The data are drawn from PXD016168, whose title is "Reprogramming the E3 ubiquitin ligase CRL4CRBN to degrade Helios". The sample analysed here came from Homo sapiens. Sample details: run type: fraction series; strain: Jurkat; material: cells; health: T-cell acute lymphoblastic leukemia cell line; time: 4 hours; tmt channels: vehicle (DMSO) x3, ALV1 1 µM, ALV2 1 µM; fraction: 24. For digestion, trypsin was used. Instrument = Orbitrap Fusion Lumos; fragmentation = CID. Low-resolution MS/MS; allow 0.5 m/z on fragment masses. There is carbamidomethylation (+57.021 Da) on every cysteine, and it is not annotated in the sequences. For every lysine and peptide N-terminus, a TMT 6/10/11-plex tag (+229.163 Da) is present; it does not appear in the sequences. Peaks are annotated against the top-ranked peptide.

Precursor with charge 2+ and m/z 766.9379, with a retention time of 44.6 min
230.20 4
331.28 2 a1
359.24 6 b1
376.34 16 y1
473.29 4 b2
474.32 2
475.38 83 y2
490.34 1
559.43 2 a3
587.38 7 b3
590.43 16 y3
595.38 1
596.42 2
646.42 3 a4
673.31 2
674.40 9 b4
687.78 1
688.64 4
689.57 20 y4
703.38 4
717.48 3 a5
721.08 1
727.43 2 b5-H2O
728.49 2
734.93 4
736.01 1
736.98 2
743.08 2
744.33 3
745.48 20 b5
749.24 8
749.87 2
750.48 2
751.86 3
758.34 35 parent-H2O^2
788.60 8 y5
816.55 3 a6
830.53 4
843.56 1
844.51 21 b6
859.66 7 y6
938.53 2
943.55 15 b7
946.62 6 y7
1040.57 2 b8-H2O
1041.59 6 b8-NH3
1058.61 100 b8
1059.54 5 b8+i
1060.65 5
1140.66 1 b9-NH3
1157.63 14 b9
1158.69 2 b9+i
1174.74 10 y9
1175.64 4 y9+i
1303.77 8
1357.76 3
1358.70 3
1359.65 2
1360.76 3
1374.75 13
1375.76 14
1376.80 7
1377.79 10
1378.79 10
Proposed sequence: ENNSAVVDVK
Probability correct: 99%
Theoretical neutral mass: 1531.8612 Da
Mass error: +0.1 ppm
Matched intensity: 76%
Backbone bonds with an ion: 9 of 9
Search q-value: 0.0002
Taxon: Homo sapiens